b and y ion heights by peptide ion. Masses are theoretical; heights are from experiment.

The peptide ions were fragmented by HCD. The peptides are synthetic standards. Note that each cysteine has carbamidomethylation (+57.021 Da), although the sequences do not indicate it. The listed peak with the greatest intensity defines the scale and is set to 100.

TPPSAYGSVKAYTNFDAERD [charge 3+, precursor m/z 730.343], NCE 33
134.04	2	y1
199.11	35	b2
290.15	8	y2
296.16	4	b3
383.19	2	b4
419.19	8	y3
454.23	3	b5
490.23	34	y4
605.25	17	y5
611.81	1	b12^2
617.29	3	b6
665.31	12	y11^2
714.84	3	y12^2
752.32	18	y6
758.36	3	y13^2
761.35	1	b8
786.87	11	y14^2
860.41	3	b9
866.36	23	y7
868.40	16	y15^2
903.92	15	y16^2
947.43	25	y17^2
967.41	34	y8
995.96	100	y18^2
1044.49	5	y19^2
1130.47	32	y9
1201.51	45	y10
1329.61	22	y11
1428.68	5	y12
1515.71	3	y13
1572.73	7	y14
1735.79	2	y15

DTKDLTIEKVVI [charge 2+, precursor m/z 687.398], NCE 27
132.10	6	y1
217.08	5	b2
231.17	32	y2
460.20	16	b4
572.32	86	b10^2
573.29	15	b5
579.36	26	y10^2
587.38	9	y5
621.85	100	b11^2
629.88	36	y11^2
674.34	11	b6
787.42	18	b7
914.59	11	y8
916.46	29	b8
1029.62	17	y9
1044.56	21	b9
1143.63	27	b10
1242.69	6	b11

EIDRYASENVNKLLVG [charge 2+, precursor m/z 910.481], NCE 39
514.26	24	b4
589.28	15	b10^2
677.33	13	b5
710.35	8	b12^2
748.36	21	b6
766.89	50	b13^2
835.39	17	b7
964.44	54	b8
1078.48	100	b9
1177.55	44	b10
1291.59	78	b11
1419.69	19	b12

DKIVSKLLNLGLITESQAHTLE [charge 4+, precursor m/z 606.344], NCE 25
148.06	72	y1
244.13	8	b2
261.14	8	y2
349.68	5	y6^2
357.21	5	b3
393.19	21	y7^2
432.27	3	b12^3
456.28	14	b4
457.71	8	y8^2
503.65	27	b14^3
508.24	24	y9^2
562.86	9	b10^2
564.78	4	y10^2
570.29	33	y5
575.68	9	b16^3
591.37	26	b11^2
618.36	4	b17^3
647.91	100	b12^2
687.73	9	b19^3
698.35	21	y6
704.45	83	b13^2
721.41	54	b20^3
754.97	30	b14^2
759.11	25	b21^3
785.38	59	y7
819.50	27	b15^2
897.58	5	b8
914.42	24	y8
1015.47	18	y9

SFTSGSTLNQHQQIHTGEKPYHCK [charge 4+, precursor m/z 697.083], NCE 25
147.11	1	y1
235.11	25	b2
307.14	2	y2
336.16	7	b3
480.21	1	b5
560.27	1	y9^2
588.29	1	y14^3
628.80	1	y10^2
630.97	1	y15^3
668.99	2	y16^3
704.32	2	y5
706.68	3	y17^3
740.36	6	y18^3
749.37	1	y12^2
769.37	9	y19^3
788.38	27	y20^3
813.40	1	y13^2
817.39	45	y21^3
851.08	100	y22^3
881.93	2	y14^2
1002.98	3	y16^2

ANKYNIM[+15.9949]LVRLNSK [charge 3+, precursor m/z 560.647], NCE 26
147.11	11	y1
186.09	17	b2
234.14	5	y2
314.18	5	b3
348.19	1	y3
415.27	1	y7^2
426.21	2	b7^2
461.27	2	y4
477.25	6	b4
488.78	7	y8^2
545.33	11	y9^2
591.29	4	b5
602.35	33	y10^2
610.33	1	b10^2
617.37	4	y5
683.88	100	y11^2
704.37	3	b6
716.44	10	y6
723.90	5	b12^2
747.93	48	y12^2
767.41	5	b13^2
804.95	3	y13^2
829.53	5	y7
976.56	2	y8

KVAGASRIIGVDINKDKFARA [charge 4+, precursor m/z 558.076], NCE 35
198.12	1	y5^3
228.17	7	b2
246.16	4	y2
296.68	3	y5^2
299.21	1	b3
317.19	5	y3
335.70	1	b7^2
354.20	3	y6^2
418.24	11	y7^2
448.79	1	b9^2
464.26	17	y4
475.26	12	y8^2
514.30	2	b6
531.81	25	y9^2
546.65	1	b16^3
584.35	15	b12^2
589.32	4	y10^2
592.36	21	y5
601.68	1	y16^3
625.36	2	y17^3
638.37	5	b18^3
638.85	1	y11^2
640.89	1	b13^2
644.37	26	y18^3
662.05	4	b19^3
667.36	7	y12^2
668.04	100	y19^3
701.07	48	y20^3
707.38	30	y6
723.91	3	y13^2
819.47	2	b16^2
835.48	8	y7
949.52	7	y8
966.04	4	y18^2
1001.56	2	y19^2
1177.63	1	y10

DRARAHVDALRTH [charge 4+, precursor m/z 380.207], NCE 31
156.08	32	y1
207.12	1	y3^2
236.46	5	b6^3
250.14	9	b4^2
257.12	8	y2
263.66	6	y4^2
269.48	2	b7^3
272.14	2	b2
285.66	3	b5^2
299.18	43	y5^2
307.83	37	b8^3
316.84	6	y8^3
331.51	2	b9^3
340.52	3	y9^3
343.17	1	b3
354.19	63	b6^2
356.69	8	y6^2
369.20	18	b10^3
403.72	23	b7^2
406.22	8	y7^2
413.23	23	y3
416.23	8	y11^3
421.23	26	b11^3
454.92	12	b12^3
461.24	100	b8^2
474.75	3	y8^2
496.75	21	b9^2
510.27	3	y9^2
526.31	16	y4
553.30	12	b10^2
570.31	2	b5
597.35	15	y5
623.84	1	y11^2
712.37	16	y6
811.44	3	y7

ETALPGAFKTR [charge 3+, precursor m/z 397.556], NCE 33
175.12	61	y1
276.17	14	y2
276.17	14	y4^2
311.69	3	y5^2
340.20	16	y6^2
388.72	100	y7^2
404.26	12	y3
445.27	6	y8^2
551.33	20	y4
622.37	21	y5
679.39	75	y6
776.44	34	y7

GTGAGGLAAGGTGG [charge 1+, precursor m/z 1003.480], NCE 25
216.10	2	b3
234.11	3	y3
287.14	5	b4
291.13	3	y4
344.16	3	b5
348.15	9	y5
401.18	9	b6
419.19	29	y6
490.23	100	y7
514.26	21	b7
585.30	71	b8
603.31	19	y8
656.34	97	b9
660.33	24	y9
713.36	46	b10
717.35	47	y10
770.38	44	b11
788.39	13	y11
845.41	53	y12
871.43	74	b12
928.45	26	b13
946.46	3	y13

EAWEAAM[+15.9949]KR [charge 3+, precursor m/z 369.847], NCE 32
175.12	100	y1
201.09	5	b2
225.63	5	y3^2
261.15	22	y4^2
296.67	23	y5^2
303.21	30	y2
361.19	10	y6^2
387.17	4	b3
450.25	19	y3
454.23	4	y7^2
521.29	41	y4
592.32	36	y5
721.37	24	y6